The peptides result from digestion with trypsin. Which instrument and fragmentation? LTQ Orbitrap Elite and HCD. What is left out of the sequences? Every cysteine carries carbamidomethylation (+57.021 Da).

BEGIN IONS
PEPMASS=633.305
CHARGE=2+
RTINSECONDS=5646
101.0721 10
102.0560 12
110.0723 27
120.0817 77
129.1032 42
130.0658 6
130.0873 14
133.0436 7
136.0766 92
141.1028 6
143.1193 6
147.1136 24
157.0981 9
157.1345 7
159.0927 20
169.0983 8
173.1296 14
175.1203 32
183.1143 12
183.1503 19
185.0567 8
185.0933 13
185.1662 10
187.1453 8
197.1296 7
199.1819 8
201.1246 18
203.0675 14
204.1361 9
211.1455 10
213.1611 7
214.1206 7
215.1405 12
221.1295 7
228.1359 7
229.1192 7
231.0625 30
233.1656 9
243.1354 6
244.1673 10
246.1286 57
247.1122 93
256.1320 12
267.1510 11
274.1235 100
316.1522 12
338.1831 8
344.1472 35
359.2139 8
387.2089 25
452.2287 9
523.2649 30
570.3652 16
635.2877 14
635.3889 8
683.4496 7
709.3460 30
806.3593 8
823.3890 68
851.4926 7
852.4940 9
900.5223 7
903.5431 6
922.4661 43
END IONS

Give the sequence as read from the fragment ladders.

The precursor at m/z 633.305 with charge 2+ has a neutral mass of 1264.595 Da.

In the y series, reading runs from the C-terminus and begins at water plus a proton (19.018):
y1 175.1203: +156.1025 = R
y2 338.1831: +163.0628 = Y
y3 452.2287: +114.0456 = N
y4 523.2649: +71.0362 = A
y5 709.3460: +186.0811 = W
y6 823.3890: +114.0430 = N
y7 922.4661: +99.0771 = V
MH+ - last y ion: 343.14 = a gap, not read here

With a proton (1.007) as the starting point, the b ladder from the N-terminus reads:
b2 231.0625: +230.0552 = a mass that would fit D + D
b3 344.1472: +113.0847 = L/I

These steps get as far as <gap 230.0552>LVNWANYR, leaving the gaps open. Mass does not tell L from I, so L stands for either.

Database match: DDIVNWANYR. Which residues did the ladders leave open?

Gap 230.0552 -> DD (230.054)
The peptide's calculated mass is 1264.584 Da.

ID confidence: confident
Fragment assignments:
y1 175.1203
y2 338.1831
y3 452.2287
y4 523.2649
y5 709.3460
y6 823.3890
y7 922.4661
b2 231.0625
b3 344.1472
y6-NH3 806.3593
a2 203.0675
a3 316.1522
imm Y 136.0766
imm W 159.0927